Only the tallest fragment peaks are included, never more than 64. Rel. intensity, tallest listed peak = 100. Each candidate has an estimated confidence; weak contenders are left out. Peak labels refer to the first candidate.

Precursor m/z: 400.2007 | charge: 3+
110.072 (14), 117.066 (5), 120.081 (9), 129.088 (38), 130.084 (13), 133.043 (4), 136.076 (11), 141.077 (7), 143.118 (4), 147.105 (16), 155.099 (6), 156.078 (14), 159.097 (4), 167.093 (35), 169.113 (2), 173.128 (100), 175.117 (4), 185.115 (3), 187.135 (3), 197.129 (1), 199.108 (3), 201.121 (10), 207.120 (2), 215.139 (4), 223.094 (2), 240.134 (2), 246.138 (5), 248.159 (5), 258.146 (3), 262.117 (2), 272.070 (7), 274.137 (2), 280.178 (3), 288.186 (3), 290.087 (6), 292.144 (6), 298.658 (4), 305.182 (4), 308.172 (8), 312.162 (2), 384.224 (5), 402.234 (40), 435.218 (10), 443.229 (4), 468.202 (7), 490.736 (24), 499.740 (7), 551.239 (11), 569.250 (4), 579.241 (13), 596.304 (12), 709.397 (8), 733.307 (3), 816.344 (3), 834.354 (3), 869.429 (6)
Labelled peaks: {"248.159": "y2", "305.182": "y3", "402.234": "y4", "298.658": "y5^2", "709.397": "y6", "869.429": "y7", "435.218": "y7^2", "499.740": "y8^2", "201.121": "b2", "130.084": "y1-17", "384.224": "y4-18", "490.736": "y8-18^2", "173.128": "a2", "280.178": "int(LH(+57.02)-28)", "308.172": "int(LH(+57.02))", "468.202": "int(C(+57.02)LH(+57.02))", "110.072": "imm. H", "133.043": "imm. C(cam)"}
Candidate: SLEC(+57.02)LH(+57.02)PGTK
Estimated probability: 90%
Next best: nothing close
PTMs: carbamidomethylation on C4 and carbamidomethylation on H6 | Chemical formula: C50H83N15O17S | Monoisotopic mass: 1197.5812 Da | Precursor mass error: -0.8 ppm | Backbone bonds with an ion: 7 of 9 | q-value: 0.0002 | Measured neutral mass: 1197.580 Da

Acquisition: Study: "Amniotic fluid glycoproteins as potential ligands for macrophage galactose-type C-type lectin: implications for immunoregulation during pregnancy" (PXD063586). The sample was taken from Homo sapiens. The protein sample was treated with trypsin for digestion. Source instrument: Orbitrap Exploris 480.